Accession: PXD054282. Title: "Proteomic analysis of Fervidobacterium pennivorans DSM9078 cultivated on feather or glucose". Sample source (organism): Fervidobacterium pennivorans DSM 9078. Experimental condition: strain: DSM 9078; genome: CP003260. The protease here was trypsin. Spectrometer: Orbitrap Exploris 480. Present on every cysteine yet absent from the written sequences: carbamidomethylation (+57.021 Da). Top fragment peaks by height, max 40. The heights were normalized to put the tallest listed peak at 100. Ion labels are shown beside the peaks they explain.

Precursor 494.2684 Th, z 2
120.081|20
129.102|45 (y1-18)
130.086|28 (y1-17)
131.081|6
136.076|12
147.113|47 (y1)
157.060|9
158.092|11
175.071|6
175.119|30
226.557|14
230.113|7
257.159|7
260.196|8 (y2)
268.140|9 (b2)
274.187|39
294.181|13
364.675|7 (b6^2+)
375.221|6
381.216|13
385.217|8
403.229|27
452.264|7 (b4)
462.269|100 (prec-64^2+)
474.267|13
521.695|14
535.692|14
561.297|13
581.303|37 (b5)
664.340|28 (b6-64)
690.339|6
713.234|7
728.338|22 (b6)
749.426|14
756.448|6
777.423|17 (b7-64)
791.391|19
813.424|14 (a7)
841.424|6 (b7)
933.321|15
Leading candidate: [-17.0265]-QRIAEM[+15.9949]IK (confidence 0.99)
PTMs: cyclisation to pyroglutamate on the N-terminus and oxidation on M6 | Elemental formula: C42H74N12O13S | Error: +0.3 ppm | Share of listed intensity explained: 52% | Cleavages seen: 5 of 7 | Measured neutral mass: 986.522 Da | Residues whose order the peaks leave open: Q1-R2, I3-A4